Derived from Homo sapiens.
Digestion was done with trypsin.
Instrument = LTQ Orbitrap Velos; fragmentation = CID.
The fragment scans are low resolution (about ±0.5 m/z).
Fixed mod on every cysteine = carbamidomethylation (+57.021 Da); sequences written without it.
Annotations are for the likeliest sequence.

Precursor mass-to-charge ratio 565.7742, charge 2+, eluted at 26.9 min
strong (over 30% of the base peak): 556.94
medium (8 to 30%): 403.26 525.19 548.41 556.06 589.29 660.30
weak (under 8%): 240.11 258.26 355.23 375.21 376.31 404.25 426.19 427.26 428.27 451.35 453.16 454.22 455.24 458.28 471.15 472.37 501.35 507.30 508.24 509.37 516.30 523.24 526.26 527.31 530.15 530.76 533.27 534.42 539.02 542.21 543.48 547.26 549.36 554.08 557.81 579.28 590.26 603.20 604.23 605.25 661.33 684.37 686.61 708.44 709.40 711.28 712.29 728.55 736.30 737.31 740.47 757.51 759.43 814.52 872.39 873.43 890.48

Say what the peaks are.
403.26 -> y4, 589.29 -> y5 +W, 660.30 -> y6 +A, 873.43 -> y8 +NV, 471.15 -> b4, 542.21 -> b5 +A, 355.23 -> b3-17, 454.22 -> b4-17, 525.19 -> b5-17, 711.28 -> b6-17, 556.94 -> parent-18^2, 404.25 -> y4 iso1, 455.24 -> b4-17 iso1, 526.26 -> b5-17 iso1, 590.26 -> y5 iso1, 661.33 -> y6 iso1, 712.29 -> b6-17 iso1

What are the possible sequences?
#1 QENVAWGNGR: near certain, 99%

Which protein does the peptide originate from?
IgGFc-binding protein (FCGBP, Q9Y6R7), residues 1295 to 1304.

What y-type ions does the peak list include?
y4, y5, y6 and y8.

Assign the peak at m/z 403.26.
m/z 403.26 corresponds to y4, i.e. the last 4 residues (GNGR), charge 1+.